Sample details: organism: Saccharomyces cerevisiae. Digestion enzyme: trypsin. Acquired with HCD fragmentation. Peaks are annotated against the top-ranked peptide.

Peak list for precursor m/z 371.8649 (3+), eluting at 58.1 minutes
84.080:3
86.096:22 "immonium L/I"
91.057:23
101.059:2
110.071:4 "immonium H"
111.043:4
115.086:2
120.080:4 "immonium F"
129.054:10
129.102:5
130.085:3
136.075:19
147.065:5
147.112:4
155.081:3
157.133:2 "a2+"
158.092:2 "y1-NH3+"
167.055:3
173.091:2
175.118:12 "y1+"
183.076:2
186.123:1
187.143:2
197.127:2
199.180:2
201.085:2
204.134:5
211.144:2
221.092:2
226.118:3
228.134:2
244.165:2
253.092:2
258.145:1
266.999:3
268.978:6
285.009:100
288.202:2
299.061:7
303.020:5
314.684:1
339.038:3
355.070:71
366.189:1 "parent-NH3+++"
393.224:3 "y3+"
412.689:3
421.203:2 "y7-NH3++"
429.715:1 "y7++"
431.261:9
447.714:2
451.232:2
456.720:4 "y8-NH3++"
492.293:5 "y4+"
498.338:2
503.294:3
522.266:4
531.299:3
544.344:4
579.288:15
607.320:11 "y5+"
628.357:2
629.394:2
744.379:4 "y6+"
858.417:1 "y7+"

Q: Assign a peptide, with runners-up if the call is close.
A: IAANHDVFAR
P(correct): 99%